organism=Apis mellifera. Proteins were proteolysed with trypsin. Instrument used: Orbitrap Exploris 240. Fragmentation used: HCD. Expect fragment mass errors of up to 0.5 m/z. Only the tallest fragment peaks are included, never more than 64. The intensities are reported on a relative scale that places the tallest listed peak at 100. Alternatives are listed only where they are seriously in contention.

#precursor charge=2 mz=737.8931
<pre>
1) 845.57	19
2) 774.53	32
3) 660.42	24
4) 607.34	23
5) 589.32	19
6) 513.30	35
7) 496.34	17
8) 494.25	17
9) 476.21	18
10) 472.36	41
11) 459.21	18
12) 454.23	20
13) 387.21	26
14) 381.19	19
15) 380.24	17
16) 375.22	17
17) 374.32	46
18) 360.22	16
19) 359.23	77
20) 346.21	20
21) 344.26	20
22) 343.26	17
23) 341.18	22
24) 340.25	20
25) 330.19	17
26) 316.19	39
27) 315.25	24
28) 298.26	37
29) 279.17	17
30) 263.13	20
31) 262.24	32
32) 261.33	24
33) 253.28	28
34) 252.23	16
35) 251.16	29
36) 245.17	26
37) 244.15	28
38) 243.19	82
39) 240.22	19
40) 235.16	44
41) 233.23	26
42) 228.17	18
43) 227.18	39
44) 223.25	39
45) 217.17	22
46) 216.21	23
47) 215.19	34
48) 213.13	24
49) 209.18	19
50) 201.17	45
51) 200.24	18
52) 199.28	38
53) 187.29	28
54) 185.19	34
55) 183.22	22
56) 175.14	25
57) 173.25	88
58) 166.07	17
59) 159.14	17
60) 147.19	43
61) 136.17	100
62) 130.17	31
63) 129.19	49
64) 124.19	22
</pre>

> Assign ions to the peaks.
147.19 y1
262.24 y2
359.23 y3
472.36 y4
845.57 y7
201.17 b2
316.19 b3
129.19 y1-H2O
183.22 b2-H2O
298.26 b3-H2O
173.25 a2
387.21 a4
136.17 imm(Y)
360.22 y3 isotope

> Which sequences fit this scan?
LSDVTNPYILPDK
Posterior probability: 99%

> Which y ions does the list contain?
y1, y2, y3, y4 and y7.